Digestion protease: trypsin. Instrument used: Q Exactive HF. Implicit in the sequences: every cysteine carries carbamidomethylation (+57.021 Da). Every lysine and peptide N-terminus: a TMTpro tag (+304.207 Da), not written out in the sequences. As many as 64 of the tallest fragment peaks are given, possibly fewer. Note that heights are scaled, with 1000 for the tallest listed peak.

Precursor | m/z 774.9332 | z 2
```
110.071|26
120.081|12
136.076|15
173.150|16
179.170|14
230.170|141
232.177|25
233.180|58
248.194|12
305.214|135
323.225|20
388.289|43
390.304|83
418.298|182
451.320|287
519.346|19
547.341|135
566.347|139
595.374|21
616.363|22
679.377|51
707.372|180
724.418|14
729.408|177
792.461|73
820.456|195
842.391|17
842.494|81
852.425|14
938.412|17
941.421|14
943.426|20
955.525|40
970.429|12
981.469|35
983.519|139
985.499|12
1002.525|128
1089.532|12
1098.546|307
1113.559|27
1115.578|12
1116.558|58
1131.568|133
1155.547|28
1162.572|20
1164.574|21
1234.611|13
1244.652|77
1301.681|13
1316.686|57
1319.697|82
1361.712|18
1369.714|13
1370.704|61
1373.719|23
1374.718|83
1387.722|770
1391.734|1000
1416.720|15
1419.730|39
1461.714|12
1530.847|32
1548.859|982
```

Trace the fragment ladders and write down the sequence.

With m/z 774.9332 and charge 2+, the precursor has a neutral mass of 1547.852 Da.

The y series goes from the C-terminus, and its starting value is water plus a proton (19.018):
y1 451.320: +432.302 = K(+304.21)
y2 566.347: +115.027 = D
y3 729.408: +163.061 = Y
y4 842.494: +113.086 = L/I
y5 1002.525: +160.031 = C(+57.02)
y6 1131.568: +129.043 = E
MH+ - last y ion: 417.29 = L/I with the terminal +304.21

Series: b; read from: N-terminus; start: a proton (1.007):
b1 418.298: +417.291 = L/I with the terminal +304.21
b2 547.341: +129.043 = E
b3 707.372: +160.031 = C(+57.02)
b4 820.456: +113.084 = L/I
b5 983.519: +163.063 = Y
b6 1098.546: +115.027 = D
MH+ - H2O - last b ion: 432.30 = K(+304.21)

The matched sequence, LECLYDK, has a theoretical mass of 1547.851 Da. The masses do not tell L from I, so that choice is not read from the ladders.

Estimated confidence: 99%
Explained peaks:
ion	m/z
Imm-Y	136.076
cleaved tag	305.214
a1+	390.304
b1+	418.298
y1+	451.320
a2+	519.346
b2+	547.341
y2+	566.347
a3+	679.377
b3+	707.372
y3+	729.408
a4+	792.461
b4+	820.456
y4+	842.494
a5+	955.525
b5+	983.519
y5-NH3+	985.499
y5+	1002.525
b6+	1098.546
y6-H2O+	1113.559
y6+	1131.568
precursor+	1548.859